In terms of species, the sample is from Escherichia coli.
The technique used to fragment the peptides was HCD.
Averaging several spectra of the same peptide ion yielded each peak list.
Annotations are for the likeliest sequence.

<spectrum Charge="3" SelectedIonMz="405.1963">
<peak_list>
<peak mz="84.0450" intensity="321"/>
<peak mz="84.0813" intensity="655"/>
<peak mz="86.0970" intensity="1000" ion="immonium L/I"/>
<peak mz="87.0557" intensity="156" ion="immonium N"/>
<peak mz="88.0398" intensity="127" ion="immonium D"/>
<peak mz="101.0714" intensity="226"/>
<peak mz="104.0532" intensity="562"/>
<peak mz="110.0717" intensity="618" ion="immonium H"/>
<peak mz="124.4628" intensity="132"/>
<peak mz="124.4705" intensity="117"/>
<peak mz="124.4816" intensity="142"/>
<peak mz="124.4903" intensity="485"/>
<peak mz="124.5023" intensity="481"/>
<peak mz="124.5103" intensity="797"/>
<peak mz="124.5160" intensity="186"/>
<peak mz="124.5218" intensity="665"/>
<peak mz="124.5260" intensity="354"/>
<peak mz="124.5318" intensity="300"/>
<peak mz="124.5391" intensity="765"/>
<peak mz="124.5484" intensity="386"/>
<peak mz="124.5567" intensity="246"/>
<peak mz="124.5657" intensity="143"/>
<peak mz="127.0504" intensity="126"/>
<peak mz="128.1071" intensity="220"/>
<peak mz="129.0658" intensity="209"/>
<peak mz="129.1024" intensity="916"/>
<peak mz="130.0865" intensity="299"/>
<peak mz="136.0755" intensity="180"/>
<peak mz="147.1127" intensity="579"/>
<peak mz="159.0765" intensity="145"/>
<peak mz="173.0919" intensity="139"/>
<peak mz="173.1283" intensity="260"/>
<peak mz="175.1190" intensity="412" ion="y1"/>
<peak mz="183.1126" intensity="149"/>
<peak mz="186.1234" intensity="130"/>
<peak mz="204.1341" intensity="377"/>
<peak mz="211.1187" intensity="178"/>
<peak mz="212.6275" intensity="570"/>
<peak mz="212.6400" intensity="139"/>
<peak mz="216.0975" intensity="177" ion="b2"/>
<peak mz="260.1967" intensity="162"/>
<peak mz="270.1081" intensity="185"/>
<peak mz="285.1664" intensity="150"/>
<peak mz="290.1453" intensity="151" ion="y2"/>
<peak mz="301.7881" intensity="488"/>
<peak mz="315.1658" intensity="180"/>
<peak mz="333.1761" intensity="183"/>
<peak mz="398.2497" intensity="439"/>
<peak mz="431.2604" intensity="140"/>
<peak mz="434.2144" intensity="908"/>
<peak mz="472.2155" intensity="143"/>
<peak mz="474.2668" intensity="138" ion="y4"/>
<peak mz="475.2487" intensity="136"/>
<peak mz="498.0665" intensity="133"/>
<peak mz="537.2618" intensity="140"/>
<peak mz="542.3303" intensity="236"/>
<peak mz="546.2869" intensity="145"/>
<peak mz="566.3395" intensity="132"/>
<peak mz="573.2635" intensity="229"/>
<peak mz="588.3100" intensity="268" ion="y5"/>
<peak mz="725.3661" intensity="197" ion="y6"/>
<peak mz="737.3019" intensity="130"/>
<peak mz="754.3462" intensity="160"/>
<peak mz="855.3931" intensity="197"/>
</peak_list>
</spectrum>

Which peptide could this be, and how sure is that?
TNLC[+57.0215]HNAIDR
Reliability: 0.99

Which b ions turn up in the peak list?
b2.